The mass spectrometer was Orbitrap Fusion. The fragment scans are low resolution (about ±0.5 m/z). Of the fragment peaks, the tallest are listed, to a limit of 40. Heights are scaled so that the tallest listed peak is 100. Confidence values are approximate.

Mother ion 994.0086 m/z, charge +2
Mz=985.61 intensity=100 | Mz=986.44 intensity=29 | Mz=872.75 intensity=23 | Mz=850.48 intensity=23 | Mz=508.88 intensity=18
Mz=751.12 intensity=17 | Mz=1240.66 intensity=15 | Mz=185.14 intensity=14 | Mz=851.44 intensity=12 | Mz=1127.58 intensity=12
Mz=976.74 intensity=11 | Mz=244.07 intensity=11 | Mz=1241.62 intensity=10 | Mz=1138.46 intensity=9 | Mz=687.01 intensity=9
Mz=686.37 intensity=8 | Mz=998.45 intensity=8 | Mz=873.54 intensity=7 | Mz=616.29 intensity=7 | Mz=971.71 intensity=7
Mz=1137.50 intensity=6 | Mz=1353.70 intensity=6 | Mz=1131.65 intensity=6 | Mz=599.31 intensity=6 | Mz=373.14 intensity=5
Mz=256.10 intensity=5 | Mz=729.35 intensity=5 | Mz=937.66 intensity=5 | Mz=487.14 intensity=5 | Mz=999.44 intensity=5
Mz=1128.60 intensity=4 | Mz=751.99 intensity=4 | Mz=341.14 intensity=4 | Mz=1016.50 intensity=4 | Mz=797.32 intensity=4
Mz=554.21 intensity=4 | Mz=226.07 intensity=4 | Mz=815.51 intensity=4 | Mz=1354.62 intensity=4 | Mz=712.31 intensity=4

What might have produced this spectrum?
NENEEILER(+10.01)PAQLANAR(+10.01)
Estimated confidence: 0.99

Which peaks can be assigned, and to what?
y1 at 185.14, b2-H2O at 226.07, b2 at 244.07, y2 at 256.10, b3-NH3 at 341.14, b4 at 487.14, y9^2+ at 508.88, y5 at 554.21, b5-NH3 at 599.31, b5 at 616.29, y12^2+ at 686.37, b6-NH3 at 712.31, b6 at 729.35, y13^2+ at 751.12, y14^2+ at 815.51, y8 at 850.48, y8 13C at 851.44, y15^2+ at 872.75, y9 at 1016.50, y10-H2O at 1127.58, b9 at 1137.50, y11-H2O at 1240.66, y11-H2O 13C at 1241.62, y12-H2O at 1353.70, y12-H2O 13C at 1354.62